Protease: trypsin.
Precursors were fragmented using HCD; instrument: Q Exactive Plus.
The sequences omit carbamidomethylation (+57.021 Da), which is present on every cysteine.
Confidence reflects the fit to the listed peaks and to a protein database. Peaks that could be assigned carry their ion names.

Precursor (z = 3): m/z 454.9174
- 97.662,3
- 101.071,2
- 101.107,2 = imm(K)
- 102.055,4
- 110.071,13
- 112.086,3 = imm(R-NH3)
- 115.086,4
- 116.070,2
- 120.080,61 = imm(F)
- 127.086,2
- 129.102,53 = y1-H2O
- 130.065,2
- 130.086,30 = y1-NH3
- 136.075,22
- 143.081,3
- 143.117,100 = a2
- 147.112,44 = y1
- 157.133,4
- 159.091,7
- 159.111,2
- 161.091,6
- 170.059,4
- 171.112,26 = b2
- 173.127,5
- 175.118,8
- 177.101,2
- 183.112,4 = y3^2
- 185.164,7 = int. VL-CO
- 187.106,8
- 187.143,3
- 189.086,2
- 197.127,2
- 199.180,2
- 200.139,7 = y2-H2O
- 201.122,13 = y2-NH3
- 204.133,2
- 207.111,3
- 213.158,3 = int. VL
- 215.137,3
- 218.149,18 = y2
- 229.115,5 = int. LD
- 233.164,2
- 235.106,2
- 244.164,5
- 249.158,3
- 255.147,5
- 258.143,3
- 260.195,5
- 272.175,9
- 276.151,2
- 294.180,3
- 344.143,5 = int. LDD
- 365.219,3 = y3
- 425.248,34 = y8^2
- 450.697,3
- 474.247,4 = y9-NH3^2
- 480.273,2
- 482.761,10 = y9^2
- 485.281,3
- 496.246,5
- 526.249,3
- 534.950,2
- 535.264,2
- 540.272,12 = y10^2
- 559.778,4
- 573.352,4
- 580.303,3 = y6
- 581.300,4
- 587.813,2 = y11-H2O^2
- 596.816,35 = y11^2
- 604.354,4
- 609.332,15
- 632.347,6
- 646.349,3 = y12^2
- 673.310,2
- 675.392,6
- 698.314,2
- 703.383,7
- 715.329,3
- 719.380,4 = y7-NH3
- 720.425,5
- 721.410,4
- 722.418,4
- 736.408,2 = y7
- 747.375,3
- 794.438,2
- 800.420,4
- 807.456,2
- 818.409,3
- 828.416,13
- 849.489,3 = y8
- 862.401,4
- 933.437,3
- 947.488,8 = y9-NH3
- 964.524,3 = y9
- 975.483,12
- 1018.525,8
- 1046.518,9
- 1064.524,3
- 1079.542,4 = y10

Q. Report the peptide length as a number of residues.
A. The peptide has 13 residues.

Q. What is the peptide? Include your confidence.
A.
  AVLDDIRSGAFAK	99%